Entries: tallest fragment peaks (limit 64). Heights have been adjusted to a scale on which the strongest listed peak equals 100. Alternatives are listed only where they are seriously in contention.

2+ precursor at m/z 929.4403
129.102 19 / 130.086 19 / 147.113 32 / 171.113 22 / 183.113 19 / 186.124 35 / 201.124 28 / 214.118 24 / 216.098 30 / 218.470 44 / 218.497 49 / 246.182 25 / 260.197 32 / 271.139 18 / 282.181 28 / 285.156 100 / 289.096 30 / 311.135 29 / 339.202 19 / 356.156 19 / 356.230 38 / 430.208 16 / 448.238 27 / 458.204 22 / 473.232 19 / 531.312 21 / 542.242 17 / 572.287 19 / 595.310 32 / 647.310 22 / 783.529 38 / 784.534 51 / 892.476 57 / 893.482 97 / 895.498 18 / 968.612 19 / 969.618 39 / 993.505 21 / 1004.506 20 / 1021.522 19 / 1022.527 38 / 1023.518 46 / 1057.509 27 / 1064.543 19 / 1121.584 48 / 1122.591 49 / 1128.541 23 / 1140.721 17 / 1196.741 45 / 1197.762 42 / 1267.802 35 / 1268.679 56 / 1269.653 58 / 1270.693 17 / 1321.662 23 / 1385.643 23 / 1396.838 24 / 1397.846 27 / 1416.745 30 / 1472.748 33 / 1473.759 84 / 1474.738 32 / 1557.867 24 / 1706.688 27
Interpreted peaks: 147.113 y1 +K, 260.197 y2 +I, 531.312 y5 +AAE, 1057.509 y9, 1128.541 y10 +A, 1385.643 y12 +EQ, 473.232 b5, 129.102 y1-H2O, 130.086 y1-NH3, 993.505 y9-CH4SO, 1064.543 y10-CH4SO, 356.156 b4-H2O
Putative IDs:
1. SATNVEQAFM[Oxidation]TMAAEIK | 45%
2. SATNVEQAFMTM[Oxidation]AAEIK | 40%
Species: Drosophila melanogaster

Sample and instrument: Organism: Drosophila melanogaster. Sample details: material: flight muscle. Cleavage enzyme: trypsin. Instrument used: Q Exactive HF. Fragmentation used: HCD.